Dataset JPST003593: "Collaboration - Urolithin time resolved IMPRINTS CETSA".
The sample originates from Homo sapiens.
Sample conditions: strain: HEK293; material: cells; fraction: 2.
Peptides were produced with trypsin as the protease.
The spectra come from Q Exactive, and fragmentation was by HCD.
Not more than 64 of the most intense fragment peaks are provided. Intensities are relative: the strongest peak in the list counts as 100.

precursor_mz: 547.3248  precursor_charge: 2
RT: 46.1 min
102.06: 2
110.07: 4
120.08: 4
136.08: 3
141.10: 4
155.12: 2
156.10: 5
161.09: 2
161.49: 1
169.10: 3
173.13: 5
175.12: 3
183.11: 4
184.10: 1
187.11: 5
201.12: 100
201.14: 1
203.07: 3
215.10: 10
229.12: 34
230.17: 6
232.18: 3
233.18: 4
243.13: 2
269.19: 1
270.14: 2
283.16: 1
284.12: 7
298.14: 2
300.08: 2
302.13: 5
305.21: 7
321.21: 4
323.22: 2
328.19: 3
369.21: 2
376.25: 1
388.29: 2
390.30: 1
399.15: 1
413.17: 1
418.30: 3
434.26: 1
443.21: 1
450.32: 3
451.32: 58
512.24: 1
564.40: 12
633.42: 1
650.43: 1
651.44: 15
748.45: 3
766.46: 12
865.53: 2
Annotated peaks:
y_1+	451.32
y_2+	564.40
y_3+	651.44
y_4+	766.46
y_5+	865.53
b_2+	229.12
b_3+	328.19
b_4+	443.21
y_3-H2O+	633.42
y_4-H2O+	748.45
b_5-H2O+	512.24
a_2+	201.12
internal VD-CO	187.11
internal DS	203.07
internal VD	215.10
internal VDS-H2O	284.12
internal VDS	302.13
tag ion	305.21
Candidate peptides:
  DIVDSIK[TMTpro] | 50%
  DLVDSLK[TMTpro] | 50%
Neutral mass: 1092.635 Da